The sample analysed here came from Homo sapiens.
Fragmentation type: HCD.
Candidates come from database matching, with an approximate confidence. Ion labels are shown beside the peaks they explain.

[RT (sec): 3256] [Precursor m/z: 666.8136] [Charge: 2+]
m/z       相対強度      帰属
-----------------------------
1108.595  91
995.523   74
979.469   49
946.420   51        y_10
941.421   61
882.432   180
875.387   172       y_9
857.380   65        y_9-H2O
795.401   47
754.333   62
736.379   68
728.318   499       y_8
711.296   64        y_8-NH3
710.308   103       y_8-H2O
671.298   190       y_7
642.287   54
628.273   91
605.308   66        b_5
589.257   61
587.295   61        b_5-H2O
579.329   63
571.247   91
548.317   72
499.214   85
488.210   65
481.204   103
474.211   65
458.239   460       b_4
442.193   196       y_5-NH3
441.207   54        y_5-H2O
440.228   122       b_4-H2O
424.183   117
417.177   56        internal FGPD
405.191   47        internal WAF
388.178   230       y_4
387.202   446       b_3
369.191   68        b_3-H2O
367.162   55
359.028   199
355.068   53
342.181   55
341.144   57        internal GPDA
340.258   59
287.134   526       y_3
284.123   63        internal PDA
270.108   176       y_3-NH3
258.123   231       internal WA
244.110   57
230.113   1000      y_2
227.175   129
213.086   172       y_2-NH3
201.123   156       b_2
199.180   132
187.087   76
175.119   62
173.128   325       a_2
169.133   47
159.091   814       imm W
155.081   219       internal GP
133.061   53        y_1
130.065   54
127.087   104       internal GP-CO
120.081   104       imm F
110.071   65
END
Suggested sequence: SIWAFGPDATGPN
Match confidence: 99%
Calculated monoisotopic mass: 1331.6146 Da
Precursor mass error: -1.5 ppm
Intensity explained: 73%
Backbone bonds with an ion: 9 of 12
Protein match: 116 kDa U5 small nuclear ribonucleoprotein component (EFTUD2, Q15029)
Location: 731-743
Taxon: Homo sapiens
Measured neutral mass: 1331.613 Da